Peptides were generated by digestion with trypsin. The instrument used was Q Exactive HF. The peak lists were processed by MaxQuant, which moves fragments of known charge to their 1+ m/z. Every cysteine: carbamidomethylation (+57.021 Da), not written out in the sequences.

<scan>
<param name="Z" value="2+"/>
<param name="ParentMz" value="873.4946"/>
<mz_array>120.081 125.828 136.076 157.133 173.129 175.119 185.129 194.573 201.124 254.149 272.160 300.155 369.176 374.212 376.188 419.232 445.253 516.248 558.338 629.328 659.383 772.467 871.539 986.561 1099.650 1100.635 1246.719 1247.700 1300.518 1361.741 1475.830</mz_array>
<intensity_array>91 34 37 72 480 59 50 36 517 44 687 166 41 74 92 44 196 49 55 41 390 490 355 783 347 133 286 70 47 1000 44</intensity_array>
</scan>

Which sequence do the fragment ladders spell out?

The precursor has m/z 873.4946 and charge 2+, which gives a neutral mass of 1744.975 Da.

y series, C-terminal residue first, counted from water plus a proton (19.018):
y1 175.119: +156.101 = R
y3 374.212: +199.093 = a gap consistent with A + Q
y4 445.253: +71.041 = A
y5 558.338: +113.085 = L/I
y6 659.383: +101.045 = T
y7 772.467: +113.084 = L/I
y8 871.539: +99.072 = V
y9 986.561: +115.022 = D
y10 1099.650: +113.089 = L/I
y11 1246.719: +147.069 = F
y12 1361.741: +115.022 = D
MH+ exceeds the last y ion by 384.24, corresponding to a gap that this step does not resolve

b ladder (N-terminus first), start = proton (1.007):
b2 201.124: +200.117 = a gap consistent with L/I + S, or T + V
b3 272.160: +71.036 = A

From b 272.160, y 1361.741 and the neutral mass: 113.09 = L/I

Together the steps give [200.117 Da]ALDFLDVLTLA[199.093 Da]R, with each open stretch written as its mass. Each L may be isoleucine.

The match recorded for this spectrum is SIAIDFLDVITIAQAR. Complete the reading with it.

200.117 Da is SI, whose residues add up to 200.116.
199.093 Da is QA, whose residues add up to 199.096.
The whole peptide comes to 1744.972 Da, against 1744.975 measured.

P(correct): 99%
Annotated peaks: y1 +R at 175.12, y3 +QA at 374.21, y4 +A at 445.25, y5 +I at 558.34, y6 +T at 659.38, y7 +I at 772.47, y8 +V at 871.54, y9 +D at 986.56, y10 +L at 1099.65, y11 +F at 1246.72, y12 +D at 1361.74, b2 +SI at 201.12, b3 +A at 272.16, b3-H2O at 254.15, b6-H2O at 629.33, a2 at 173.13, internal-IA-CO at 157.13, internal-IA at 185.13, internal-AID at 300.16, internal-IDF at 376.19, imm(F) at 120.08